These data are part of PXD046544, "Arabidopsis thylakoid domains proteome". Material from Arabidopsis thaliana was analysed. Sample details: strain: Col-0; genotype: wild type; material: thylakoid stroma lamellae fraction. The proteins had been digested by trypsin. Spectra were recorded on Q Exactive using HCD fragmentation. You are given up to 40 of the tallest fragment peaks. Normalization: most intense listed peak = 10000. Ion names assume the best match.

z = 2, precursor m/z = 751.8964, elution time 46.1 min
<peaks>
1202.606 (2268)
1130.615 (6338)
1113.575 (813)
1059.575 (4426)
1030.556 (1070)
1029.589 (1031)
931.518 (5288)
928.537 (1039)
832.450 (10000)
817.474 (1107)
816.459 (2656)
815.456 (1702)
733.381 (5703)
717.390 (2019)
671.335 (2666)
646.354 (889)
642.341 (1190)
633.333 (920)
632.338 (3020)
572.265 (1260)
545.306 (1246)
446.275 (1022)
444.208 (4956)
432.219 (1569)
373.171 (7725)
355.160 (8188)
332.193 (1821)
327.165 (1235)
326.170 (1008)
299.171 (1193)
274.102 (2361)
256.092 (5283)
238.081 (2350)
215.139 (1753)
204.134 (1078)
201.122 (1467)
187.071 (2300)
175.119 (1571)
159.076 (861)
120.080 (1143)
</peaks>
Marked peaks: 159.08 is a2; 175.12 is y1; 187.07 is b2; 201.12 is internal VT; 256.09 is b3-H2O; 274.10 is b3; 299.17 is internal VAQ; 355.16 is b4-H2O; 373.17 is b4; 432.22 is y3; 444.21 is b5; 545.31 is y4; 572.27 is b6; 632.34 is y5; 671.34 is b7; 733.38 is y6; 832.45 is y7; 931.52 is y8; 1059.58 is y9; 1130.62 is y10
Best hit: [Formyl]-ASSVAQVVTSLQER [80%] or AS[Formyl]SVAQVVTSLQER [5%]
Same sequence; the site is what is uncertain.
Protein: ATP synthase subunit alpha, chloroplastic (atpA, P56757)